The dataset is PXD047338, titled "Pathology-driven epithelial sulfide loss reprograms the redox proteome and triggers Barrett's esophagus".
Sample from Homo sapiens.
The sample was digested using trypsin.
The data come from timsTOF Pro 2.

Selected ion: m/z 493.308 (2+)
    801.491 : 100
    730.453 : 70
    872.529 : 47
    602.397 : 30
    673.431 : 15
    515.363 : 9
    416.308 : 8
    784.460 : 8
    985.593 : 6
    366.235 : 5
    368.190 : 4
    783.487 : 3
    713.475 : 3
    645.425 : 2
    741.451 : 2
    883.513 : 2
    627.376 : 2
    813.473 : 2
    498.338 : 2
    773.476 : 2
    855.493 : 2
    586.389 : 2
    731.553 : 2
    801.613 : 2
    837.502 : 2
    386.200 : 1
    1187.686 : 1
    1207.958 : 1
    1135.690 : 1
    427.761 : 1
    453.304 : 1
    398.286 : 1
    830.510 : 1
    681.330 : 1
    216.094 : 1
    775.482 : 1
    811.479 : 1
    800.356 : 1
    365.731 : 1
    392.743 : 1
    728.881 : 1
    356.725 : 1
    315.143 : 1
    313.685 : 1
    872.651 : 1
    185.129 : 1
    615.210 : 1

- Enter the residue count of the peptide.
  Number of residues: 10.

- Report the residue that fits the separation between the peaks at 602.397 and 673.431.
  With a residue mass of 71.037, alanine (A) matches the gap of 71.034.

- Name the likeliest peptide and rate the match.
  LAAGASVLKR 0.99

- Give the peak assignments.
  185.129 (b2), 356.725 (y7-H2O^2+), 365.731 (y7^2+), 398.286 (y3-H2O), 427.761 (y9-H2O^2+), 498.338 (y4-NH3), 515.363 (y4), 602.397 (y5), 673.431 (y6), 730.453 (y7), 783.487 (y8-H2O), 784.460 (y8-NH3), 801.491 (y8), 855.493 (y9-NH3), 872.529 (y9)

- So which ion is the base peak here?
  That's y8 at m/z 801.491, in other words the last 8 residues (AGASVLKR), charge 1+.

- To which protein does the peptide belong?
  Bargin (BARGIN, Q6ZT62), residues 321 to 330; the same sequence is also encoded elsewhere (other genes: 1).